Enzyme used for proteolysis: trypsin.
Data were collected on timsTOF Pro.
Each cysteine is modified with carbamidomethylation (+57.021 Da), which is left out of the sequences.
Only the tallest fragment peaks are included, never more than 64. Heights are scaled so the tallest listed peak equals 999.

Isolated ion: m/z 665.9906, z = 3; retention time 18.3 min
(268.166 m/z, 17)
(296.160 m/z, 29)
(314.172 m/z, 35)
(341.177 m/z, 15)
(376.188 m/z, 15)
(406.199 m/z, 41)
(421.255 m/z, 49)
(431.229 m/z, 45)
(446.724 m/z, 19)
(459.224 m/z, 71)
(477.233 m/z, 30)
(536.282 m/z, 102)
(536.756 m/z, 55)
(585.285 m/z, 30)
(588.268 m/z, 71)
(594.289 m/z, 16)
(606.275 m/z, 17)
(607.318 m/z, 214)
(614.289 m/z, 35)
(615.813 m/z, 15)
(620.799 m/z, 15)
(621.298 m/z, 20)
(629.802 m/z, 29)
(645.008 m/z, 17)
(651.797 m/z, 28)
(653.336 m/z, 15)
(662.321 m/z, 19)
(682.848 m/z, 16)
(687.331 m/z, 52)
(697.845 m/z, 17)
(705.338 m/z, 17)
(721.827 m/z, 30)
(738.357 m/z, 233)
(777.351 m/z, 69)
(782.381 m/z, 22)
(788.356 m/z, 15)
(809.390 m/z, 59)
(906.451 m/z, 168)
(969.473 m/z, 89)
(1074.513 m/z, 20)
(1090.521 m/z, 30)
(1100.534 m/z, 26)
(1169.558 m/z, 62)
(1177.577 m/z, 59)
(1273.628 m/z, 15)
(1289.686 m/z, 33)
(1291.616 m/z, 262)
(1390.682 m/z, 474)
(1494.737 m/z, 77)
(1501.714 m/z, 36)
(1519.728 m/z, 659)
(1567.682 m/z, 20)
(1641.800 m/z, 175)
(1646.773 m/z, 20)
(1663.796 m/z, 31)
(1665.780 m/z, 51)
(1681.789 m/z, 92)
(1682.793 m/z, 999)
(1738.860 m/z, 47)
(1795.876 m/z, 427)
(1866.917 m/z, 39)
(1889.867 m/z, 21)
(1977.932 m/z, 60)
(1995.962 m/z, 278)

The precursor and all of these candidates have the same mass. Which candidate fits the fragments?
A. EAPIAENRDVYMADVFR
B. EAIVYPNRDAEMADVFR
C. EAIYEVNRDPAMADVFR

Choice C, EAIYEVNRDPAMADVFR. Matches among the b and y ions: 8 for A, 11 for B and 21 for C.

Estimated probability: 99%
Labelled peaks: 1682.793 y14 | 1519.728 y13 | 1390.682 y12 | 1795.876 y15 | 1995.962 precursor | 1291.616 y11 | 738.357 y6 | 607.318 y5 | 906.451 y8 | 536.282 y4 | 459.224 b4-H2O | 588.268 b5-H2O | 1169.558 b10-H2O | 1177.577 y10 | 809.390 y7 | 536.756 b9-H2O^2 | 687.331 b6-H2O | 1665.780 y14-NH3 | 421.255 y3 | 406.199 internal IYE | 1866.917 y16 | 1501.714 y13-H2O | 314.172 b3 | 1090.521 b9 | 585.285 b10-H2O^2 | 477.233 b4 | 296.160 b3-H2O | 629.802 b11^2 | 621.298 b11-NH3^2 | 606.275 b5 | 705.338 b6 | 594.289 b10^2 | 788.356 b14^2 | 620.799 b11-H2O^2